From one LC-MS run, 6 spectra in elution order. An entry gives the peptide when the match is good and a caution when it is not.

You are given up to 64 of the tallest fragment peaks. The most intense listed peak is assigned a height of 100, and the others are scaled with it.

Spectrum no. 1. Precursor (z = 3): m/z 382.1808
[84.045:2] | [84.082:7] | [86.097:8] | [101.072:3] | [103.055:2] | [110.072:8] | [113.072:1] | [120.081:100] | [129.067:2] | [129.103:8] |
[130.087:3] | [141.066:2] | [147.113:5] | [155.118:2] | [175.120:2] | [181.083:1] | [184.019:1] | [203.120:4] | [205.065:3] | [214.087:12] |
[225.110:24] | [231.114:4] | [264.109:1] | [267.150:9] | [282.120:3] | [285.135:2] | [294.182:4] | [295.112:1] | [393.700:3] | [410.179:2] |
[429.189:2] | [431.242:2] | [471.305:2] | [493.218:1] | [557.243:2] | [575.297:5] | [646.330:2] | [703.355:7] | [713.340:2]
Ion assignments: y1 +K at 147.113; y2 +F at 294.182; y3 +H at 431.242; y5 +GS at 575.297; y6 +A at 646.330; y7 +G at 703.355; y1-18 at 129.103; y1-17 at 130.087; a2 at 267.150; int. GA-28 at 101.072; int. GA at 129.067; int. M[Oxidation]G at 205.065; int. GSH-18 at 264.109; int. GSH at 282.120; int. HF at 285.135; int. FM[Oxidation] at 295.112; int. GSHF at 429.189; imm. K-17 at 84.082; imm. H at 110.072; imm. F at 120.081
ID: FFM[Oxidation]GAGSHFK
P(correct): 0.90

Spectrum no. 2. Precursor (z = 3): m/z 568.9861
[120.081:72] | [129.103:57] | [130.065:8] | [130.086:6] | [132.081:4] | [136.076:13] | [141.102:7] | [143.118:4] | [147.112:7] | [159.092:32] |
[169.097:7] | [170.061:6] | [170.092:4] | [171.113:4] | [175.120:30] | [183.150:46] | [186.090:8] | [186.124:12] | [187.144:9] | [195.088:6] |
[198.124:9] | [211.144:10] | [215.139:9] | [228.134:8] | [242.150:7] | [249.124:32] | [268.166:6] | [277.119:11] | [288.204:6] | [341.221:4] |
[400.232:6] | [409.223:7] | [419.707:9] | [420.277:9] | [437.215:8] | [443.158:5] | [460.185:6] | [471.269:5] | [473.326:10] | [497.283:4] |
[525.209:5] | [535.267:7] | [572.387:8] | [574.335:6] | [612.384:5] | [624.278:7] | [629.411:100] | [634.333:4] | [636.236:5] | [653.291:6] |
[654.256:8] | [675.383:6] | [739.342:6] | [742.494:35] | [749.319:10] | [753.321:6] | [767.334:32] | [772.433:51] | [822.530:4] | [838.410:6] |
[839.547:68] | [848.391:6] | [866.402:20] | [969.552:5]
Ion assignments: y1 +R at 175.120; y2 +L at 288.204; y4 +VK[Carbamidomethyl] at 572.387; y5 +G at 629.411; y6 +I at 742.494; y7 +P at 839.547; y7^2 at 420.277; b4 at 437.215; b6 +TD at 653.291; b7 +N at 767.334; b8 +V at 866.402; y5-17 at 612.384; b7-18 at 749.319; b8-18 at 848.391; a2 at 215.139; a4 at 409.223; a7 at 739.342; a8 at 838.410; int. PIG at 268.166
ID: IEGHTDNVPIGVK[Carbamidomethyl]LR
P(correct): 0.75
Competing matches: another sequence or form, probability 0.25

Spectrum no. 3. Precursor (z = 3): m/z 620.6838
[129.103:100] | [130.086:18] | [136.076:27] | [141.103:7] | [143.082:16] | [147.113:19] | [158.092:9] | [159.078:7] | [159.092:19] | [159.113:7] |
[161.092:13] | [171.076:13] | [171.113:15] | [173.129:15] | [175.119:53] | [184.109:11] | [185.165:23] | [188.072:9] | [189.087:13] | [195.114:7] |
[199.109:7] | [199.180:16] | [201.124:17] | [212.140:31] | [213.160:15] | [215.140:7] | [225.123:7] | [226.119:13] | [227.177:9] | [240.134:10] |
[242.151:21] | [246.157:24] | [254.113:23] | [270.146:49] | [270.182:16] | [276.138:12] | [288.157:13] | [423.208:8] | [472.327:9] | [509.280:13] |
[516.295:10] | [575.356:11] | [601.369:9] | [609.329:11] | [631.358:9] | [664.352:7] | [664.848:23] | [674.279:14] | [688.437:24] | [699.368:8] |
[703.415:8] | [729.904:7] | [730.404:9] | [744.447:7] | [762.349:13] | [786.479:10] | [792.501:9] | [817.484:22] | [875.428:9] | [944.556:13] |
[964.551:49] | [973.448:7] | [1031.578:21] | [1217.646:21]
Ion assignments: y1 +R at 175.119; y2 +A at 246.157; y4 +LI at 472.327; y5 +E at 601.369; y7 +GK at 786.479; y9 +GT at 944.556; y10 +S at 1031.578; y10^2 at 516.295; y12 +GE at 1217.646; y12^2 at 609.329; y14^2 +LQ at 729.904; b2 +ST at 189.087; b3 +V at 288.157; y1-17 at 158.092; y13-18^2 at 664.352; y13-17^2 at 664.848; b2-18 at 171.076; b3-18 at 270.146; a2 at 161.092; y14^2 isotope at 730.404
ID: STVLLQGESGTGKELIAR via the M+1 peak
P(correct): 0.99

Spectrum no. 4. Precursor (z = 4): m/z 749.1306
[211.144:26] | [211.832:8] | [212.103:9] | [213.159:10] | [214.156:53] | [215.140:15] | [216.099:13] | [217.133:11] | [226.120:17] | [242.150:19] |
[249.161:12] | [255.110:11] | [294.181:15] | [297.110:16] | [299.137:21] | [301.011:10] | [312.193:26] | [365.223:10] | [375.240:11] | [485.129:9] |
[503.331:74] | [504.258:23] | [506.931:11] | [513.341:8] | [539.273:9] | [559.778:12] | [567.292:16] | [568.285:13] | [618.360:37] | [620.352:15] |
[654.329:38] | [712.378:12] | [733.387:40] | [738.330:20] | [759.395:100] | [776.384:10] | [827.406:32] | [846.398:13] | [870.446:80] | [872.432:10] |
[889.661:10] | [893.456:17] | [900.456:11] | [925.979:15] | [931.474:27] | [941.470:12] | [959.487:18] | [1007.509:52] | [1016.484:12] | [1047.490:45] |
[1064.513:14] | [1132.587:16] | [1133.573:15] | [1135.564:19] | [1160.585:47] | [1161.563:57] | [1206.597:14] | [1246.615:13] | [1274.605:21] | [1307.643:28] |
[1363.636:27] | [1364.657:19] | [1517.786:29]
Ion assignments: y3 +TVR at 375.240; y4 +K at 503.331; y5 +D at 618.360; y6 +D at 733.387; y7 +H at 870.446; y8 +H at 1007.509; y8^2 at 504.258; y9 +Q at 1135.564; y9^2 at 568.285; y10 +A at 1206.597; y11 +T at 1307.643; y11^2 at 654.329; y13 +PI at 1517.786; y13^2 at 759.395; y16^2 +YGI at 925.979; b12 at 1363.636; y9-17^2 at 559.778; b3-18 at 299.137; int. IP at 211.144; int. NP at 212.103; int. IT at 215.140; int. TN at 216.099; int. PIT-18 at 294.181; int. PIT at 312.193; int. PFVRPD at 712.378
ID: TTNPFVRPDDYGIPITAQHHDDKTVR
P(correct): 0.90

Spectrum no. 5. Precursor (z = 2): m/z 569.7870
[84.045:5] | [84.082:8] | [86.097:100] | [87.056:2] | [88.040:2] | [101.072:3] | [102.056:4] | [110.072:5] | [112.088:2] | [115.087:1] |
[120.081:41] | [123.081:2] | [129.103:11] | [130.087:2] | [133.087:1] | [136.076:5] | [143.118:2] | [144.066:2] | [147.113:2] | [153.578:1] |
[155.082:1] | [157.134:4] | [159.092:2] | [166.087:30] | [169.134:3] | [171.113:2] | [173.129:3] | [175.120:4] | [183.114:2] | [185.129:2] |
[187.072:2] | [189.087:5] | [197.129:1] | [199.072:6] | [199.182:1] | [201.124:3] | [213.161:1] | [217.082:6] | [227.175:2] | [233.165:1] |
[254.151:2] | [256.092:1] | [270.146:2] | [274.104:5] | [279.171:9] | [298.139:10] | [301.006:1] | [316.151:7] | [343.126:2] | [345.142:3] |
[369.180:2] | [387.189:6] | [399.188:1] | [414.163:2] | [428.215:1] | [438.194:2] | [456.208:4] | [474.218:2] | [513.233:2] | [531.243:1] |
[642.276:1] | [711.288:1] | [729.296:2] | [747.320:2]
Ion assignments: y1 +F at 166.087; y2 +L at 279.171; b2 +DT at 217.082; b3 +V at 316.151; b4 +A at 387.189; b5 +S at 474.218; b6 +G at 531.243; b8 +ES at 747.320; b2-18 at 199.072; b3-18 at 298.139; b4-18 at 369.180; b5-18 at 456.208; b6-18 at 513.233; b7-18 at 642.276; a1 at 88.040; a2 at 189.087; int. VA-28 at 143.118; int. VA at 171.113; int. TV-28 at 173.129; int. TV-18 at 183.114; int. GE at 187.072; int. IL-28 at 199.182; int. TV at 201.124; int. IL at 227.175; int. SGE-18 at 256.092; int. SGE at 274.104; int. ASGE at 345.142; imm. E-18 at 84.045; imm. L/I at 86.097; imm. E at 102.056; imm. F at 120.081
ID: DTVASGESILF
P(correct): 0.99

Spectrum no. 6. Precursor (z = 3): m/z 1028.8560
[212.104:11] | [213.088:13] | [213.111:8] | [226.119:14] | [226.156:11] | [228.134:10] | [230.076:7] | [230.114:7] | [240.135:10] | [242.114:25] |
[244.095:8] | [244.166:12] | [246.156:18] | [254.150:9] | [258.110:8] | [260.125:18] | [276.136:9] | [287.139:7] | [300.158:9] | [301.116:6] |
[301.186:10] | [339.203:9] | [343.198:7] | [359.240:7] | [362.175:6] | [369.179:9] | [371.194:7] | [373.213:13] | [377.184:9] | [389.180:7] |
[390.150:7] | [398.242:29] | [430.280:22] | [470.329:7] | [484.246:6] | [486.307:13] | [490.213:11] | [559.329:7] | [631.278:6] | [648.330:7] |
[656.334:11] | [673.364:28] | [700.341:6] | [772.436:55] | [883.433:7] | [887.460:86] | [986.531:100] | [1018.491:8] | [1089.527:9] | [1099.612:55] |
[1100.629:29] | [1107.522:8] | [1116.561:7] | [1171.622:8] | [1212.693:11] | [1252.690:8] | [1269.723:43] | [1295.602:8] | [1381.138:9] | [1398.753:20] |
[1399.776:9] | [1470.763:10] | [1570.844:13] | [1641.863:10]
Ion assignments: y2 +AR at 246.156; y3 +L at 359.240; y4 +A at 430.280; y5 +E at 559.329; y6 +N at 673.364; y7 +V at 772.436; y8 +D at 887.460; y9 +V at 986.531; y10 +L at 1099.612; y11 +L at 1212.693; y12 +G at 1269.723; y13 +E at 1398.753; y15 +TA at 1570.844; y16 +A at 1641.863; b3 +TSA at 260.125; b4 +L at 373.213; b6 +FQ at 648.330; b11 at 1107.522; b13 +MG at 1295.602; y6-17 at 656.334; y12-17 at 1252.690; b3-18 at 242.114; b10-18 at 1018.491; b11-18 at 1089.527; int. NE at 244.095; int. AEG at 258.110; int. FQ at 276.136; int. EGL at 300.158; int. AEGL at 371.194; int. GFAT at 377.184
ID: TSALFQSATEAMGFATAEGLLVDVNEALAR via the M+1 peak
P(correct): 0.99

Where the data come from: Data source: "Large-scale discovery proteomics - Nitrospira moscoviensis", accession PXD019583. Sampled organism(s): Nitrospira moscoviensis. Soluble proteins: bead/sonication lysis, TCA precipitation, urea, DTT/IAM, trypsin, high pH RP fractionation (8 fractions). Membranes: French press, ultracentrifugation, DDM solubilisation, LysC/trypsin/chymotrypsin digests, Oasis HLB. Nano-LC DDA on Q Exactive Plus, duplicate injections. Conditions of this sample: strain: M-1; genome: NZ_CP011801.1; material: cells; medium: NOB mineral salts medium with nitrite; setting: membrane bioreactor, steady state; extract: membrane protein fraction (DDM solubilised). The protease here was trypsin.